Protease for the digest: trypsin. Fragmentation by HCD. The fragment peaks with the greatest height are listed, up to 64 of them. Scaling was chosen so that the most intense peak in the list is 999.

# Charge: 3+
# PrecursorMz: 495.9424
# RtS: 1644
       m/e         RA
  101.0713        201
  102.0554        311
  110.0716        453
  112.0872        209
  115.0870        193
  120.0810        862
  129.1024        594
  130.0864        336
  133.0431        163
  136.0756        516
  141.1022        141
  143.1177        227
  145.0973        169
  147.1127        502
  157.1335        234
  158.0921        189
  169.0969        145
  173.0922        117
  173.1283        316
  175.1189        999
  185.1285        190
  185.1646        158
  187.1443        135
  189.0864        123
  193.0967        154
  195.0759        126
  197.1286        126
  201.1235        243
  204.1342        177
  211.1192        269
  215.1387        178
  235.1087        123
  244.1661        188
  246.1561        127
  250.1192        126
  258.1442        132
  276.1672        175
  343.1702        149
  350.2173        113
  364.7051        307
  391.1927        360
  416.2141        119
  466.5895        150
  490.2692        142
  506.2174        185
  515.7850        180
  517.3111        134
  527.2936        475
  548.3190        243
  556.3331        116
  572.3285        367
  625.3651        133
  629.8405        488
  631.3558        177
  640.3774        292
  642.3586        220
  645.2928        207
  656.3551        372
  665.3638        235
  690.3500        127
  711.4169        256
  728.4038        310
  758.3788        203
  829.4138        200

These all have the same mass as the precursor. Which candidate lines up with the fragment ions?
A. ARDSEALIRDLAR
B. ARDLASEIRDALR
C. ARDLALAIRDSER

Which one? C, ARDLALAIRDSER. b and y ion matches: 6 for A, 7 for B and 12 for C.

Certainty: very strong
Peak assignments:
102.0554  imm(E)
112.0872  imm(R-NH3)
158.0921  y1-NH3
175.1189  y1
211.1192  b2-NH3
343.1702  b3
391.1927  y3
490.2692  precursor-NH3+++
506.2174  y4
515.7850  y9++
527.2936  b5
548.3190  b10++
572.3285  y10++
629.8405  y11++
640.3774  b6
645.2928  y5-NH3
656.3551  b12++
711.4169  b7
758.3788  y6-NH3
829.4138  y7-NH3